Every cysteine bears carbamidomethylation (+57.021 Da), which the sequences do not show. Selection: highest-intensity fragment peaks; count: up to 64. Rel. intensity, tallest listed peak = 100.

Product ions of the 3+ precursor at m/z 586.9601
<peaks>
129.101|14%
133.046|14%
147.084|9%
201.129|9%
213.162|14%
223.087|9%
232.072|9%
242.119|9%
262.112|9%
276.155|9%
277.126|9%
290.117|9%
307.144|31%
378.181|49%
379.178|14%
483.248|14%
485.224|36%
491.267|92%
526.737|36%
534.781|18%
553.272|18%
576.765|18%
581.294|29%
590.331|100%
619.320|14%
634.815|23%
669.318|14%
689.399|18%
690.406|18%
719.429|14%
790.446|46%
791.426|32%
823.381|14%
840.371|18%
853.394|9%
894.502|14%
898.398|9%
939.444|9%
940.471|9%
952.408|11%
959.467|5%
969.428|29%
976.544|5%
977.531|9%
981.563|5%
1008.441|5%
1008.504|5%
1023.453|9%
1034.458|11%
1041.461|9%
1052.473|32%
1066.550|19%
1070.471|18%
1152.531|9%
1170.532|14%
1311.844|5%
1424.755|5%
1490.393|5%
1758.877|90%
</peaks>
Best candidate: KSEHATEGETVVLACK
Estimated confidence: 99%
Formula: C73H123N21O27S | Theoretical neutral mass: 1757.8618 Da | Precursor mass error: -1.9 ppm | Bonds covered: 8 of 15 | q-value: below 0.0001 | From protein: Basigin (BSG, A0A0B8RT65) | Residues: 112-127 | Observed mass: 1757.858 Da | Order taken from the database: K1-A5, T6-G8, C15-K16
Explained peaks:
129.101  y1-H2O+
232.072  int. AC
290.117  y2-NH3+
307.144  y2+
378.181  y3+
485.224  b9++
491.267  y4+
526.737  b10-H2O++
553.272  b5+
576.765  b11-NH3++
581.294  precursor-NH3+++
590.331  y5+
634.815  b12++
689.399  y6+
790.446  y7+
840.371  b8+
952.408  b9-NH3+
969.428  b9+
1052.473  b10-H2O+
1070.471  b10+
1152.531  b11-NH3+
1758.877  precursor+

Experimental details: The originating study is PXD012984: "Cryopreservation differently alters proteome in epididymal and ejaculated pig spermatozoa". Biological source: Sus scrofa domesticus. Recorded for this sample: material: spermatozoa. The proteins underwent trypsin digestion. Spectra were acquired on TripleTOF 5600.